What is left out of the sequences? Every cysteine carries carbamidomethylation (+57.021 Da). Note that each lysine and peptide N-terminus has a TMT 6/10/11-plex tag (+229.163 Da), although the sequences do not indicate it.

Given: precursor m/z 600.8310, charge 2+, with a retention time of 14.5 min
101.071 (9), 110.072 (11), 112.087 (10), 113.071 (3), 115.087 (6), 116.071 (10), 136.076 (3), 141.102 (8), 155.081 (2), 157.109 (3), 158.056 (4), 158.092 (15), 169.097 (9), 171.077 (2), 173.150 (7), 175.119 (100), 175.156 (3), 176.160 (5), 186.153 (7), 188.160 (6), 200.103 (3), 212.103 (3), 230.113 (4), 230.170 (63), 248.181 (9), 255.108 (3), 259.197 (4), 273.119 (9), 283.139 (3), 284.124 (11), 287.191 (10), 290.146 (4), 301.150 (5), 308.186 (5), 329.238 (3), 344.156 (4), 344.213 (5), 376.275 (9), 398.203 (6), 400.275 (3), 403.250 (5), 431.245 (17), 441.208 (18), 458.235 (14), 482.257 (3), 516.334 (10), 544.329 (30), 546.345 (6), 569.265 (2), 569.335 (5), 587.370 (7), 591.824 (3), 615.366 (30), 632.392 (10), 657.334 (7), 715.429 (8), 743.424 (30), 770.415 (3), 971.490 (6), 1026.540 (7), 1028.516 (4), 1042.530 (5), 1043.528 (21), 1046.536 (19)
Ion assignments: y1 +R = 175.119, y2 +D = 290.146, y4 +PA = 458.235, y6 +AQ = 657.334, y7 +L = 770.415, b1 +G = 287.191, b2 +G = 344.213, b3 +S = 431.245, b4 +L = 544.329, b5 +A = 615.366, b6 +Q = 743.424, b9 +PAD = 1026.540, y1-H2O = 157.109, y1-NH3 = 158.092, y2-NH3 = 273.119, y3-NH3 = 344.156, y4-NH3 = 441.208, y5-NH3 = 569.265, a1 = 259.197, a3 = 403.250, a4 = 516.334, a5 = 587.370, a6 = 715.429, prec-H2O++ = 591.824, internal PA-CO = 141.102, internal PA = 169.097, internal AQ = 200.103, internal PAD = 284.124, Q immonium = 101.071, R-NH3 immonium = 112.087, tag ion = 230.170
Hits:
  GGSLAQPADR: 0.99
Mods: only the fixed ones
Mass error: +1.1 ppm
Backbone bonds with an ion: 8 of 9
Protein: C-type lectin domain family 11 member A (CLEC11A, Q9Y240)
Location: 208-217
Residues the ladder does not order: P7-A8

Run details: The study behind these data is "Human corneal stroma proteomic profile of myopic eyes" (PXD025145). Material from Homo sapiens was analysed. Recorded for this sample: run type: fraction series; material: corneal stroma tissue (surgical lenticule); clinical group: myopia; tmt channels: low myopia (3 pools) and high myopia (3 pools); fraction: fraction 5. Peptides were generated by digestion with trypsin. Acquisition: HCD on Q Exactive.